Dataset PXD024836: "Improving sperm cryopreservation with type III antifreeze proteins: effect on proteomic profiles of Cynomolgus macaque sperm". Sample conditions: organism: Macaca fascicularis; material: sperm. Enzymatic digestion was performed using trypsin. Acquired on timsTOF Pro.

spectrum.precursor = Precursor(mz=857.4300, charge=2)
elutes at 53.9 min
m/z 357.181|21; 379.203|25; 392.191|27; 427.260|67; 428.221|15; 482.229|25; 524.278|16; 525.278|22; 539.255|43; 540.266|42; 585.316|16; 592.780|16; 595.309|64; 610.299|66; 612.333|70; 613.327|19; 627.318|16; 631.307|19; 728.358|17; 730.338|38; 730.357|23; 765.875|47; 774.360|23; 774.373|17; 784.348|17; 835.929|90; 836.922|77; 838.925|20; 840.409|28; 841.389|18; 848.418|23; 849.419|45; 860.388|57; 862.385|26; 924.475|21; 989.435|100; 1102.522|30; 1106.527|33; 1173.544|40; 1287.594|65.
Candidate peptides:
  IAAK(+43.01)NALESYAFNMK (0.90)
Modifications: carbamylation on K4; Precursor error: -5.9 ppm; Bonds covered: 8 of 14; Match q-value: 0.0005; Neutral mass: 1712.845 Da; Order not shown by the fragments: I1-K4, S9-Y10, N13-K15
Peak identities: 989.44 [y8], 612.33 [b6], 427.26 [b4], 610.30 [y5], 1287.59 [y11], 595.31 [b6-NH3], 860.39 [y7], 539.26 [y4], 1173.54 [y10], 1102.52 [y9], 392.19 [y3], 848.42 [p-H2O(2+)], 357.18 [internal-AK(+43.01)N], 924.48 [b9-NH3], 524.28 [b5-NH3], 428.22 [internal-AAK(+43.01)N]